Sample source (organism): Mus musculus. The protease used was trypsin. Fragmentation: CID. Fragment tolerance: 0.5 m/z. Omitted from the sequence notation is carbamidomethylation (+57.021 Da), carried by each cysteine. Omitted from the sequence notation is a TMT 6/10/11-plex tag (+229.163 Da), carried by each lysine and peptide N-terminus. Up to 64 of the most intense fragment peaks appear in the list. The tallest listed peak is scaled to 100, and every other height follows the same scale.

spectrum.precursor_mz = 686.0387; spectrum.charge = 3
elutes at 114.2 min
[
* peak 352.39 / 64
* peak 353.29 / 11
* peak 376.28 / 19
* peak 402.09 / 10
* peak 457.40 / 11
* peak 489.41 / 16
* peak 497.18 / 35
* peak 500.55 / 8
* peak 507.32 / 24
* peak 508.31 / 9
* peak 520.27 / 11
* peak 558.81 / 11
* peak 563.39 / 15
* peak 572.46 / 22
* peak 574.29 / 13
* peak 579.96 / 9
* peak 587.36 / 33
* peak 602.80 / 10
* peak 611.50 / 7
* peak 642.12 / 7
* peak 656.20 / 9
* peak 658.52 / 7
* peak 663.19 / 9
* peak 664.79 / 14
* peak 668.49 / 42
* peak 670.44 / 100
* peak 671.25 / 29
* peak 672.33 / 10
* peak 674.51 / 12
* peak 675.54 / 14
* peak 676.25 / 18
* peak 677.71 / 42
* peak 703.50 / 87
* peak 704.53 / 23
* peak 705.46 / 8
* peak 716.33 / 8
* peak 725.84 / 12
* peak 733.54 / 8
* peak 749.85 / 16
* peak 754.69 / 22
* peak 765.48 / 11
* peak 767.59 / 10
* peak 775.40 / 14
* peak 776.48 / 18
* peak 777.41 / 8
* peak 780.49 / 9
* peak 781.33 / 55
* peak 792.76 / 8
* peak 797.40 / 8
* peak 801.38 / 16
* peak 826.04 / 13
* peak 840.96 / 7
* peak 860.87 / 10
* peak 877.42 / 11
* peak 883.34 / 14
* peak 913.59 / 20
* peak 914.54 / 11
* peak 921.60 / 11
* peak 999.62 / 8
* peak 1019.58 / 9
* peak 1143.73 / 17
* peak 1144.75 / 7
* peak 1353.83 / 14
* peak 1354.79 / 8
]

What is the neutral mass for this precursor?
First m/z − 1.00728, then × 3: 2055.094 Da.

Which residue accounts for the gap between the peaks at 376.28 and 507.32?
Here the gap is 131.04, a match for methionine (M) with its residue mass of 131.04.

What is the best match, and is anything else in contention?
YTFCPTGSPIPVMK, probability 0.99

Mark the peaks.
y4 2+ = 352.39 | y1 = 376.28 | y6 2+ = 457.40 | y2-H2O = 489.41 | y2 = 507.32 | y2 iso1 = 508.31 | b8-H2O 2+ = 563.39 | b8 2+ = 572.46 | y9 2+ = 579.96 | b10-H2O 2+ = 668.49 | b10 2+ = 677.71 | y4 = 703.50 | y4 iso1 = 704.53 | b11 2+ = 725.84 | b12 2+ = 775.40 | b4 = 801.38 | b13 2+ = 840.96 | y6 = 913.59 | y6 iso1 = 914.54 | b6 = 999.62 | b10 = 1353.83 | b10 iso1 = 1354.79

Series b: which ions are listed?
b4, b6, b8, b10, b11, b12 and b13.

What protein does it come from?
Bis(monoacylglycero)phosphate synthase CLN5 (Cln5, Q3UMW8), residues 57 to 70.